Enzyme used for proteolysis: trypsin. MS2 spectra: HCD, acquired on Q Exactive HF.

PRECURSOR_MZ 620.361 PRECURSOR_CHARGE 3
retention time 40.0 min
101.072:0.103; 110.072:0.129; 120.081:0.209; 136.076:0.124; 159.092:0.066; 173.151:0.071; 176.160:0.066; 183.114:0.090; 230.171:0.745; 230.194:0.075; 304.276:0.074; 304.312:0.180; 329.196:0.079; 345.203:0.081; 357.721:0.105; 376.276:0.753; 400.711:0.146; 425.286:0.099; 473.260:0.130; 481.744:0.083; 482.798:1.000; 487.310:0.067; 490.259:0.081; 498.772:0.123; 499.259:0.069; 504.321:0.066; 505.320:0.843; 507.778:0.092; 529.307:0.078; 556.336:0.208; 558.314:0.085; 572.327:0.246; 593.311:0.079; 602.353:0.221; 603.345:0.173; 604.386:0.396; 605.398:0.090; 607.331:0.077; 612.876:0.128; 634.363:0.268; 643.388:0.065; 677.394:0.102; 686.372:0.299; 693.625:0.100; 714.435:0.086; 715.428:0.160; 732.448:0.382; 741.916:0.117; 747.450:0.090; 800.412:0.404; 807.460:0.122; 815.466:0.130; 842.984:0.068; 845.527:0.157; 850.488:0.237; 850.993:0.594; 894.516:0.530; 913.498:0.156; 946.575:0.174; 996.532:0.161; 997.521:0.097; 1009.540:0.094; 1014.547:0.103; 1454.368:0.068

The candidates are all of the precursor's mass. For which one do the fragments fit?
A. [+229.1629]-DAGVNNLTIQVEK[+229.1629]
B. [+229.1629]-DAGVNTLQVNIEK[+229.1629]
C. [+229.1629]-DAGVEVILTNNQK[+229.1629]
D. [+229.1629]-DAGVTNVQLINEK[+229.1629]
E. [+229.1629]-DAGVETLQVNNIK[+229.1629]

It is A, [+229.1629]-DAGVNNLTIQVEK[+229.1629]. How many b and y ions match? 13 for A, 7 for B, 4 for C, 8 for D and 4 for E.

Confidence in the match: near certain
Labelled peaks:
m/z 101.072: immonium Q
m/z 230.171: cleaved tag
m/z 345.203: b1
m/z 357.721: y4-H2O(2+)
m/z 376.276: y1
m/z 473.260: b3
m/z 487.310: y2-H2O
m/z 505.320: y2
m/z 572.327: b4
m/z 604.386: y3
m/z 686.372: b5
m/z 714.435: y4-H2O
m/z 715.428: y4-NH3
m/z 732.448: y4
m/z 800.412: b6
m/z 845.527: y5
m/z 913.498: b7
m/z 946.575: y6
m/z 996.532: b8-H2O
m/z 997.521: b8-NH3
m/z 1014.547: b8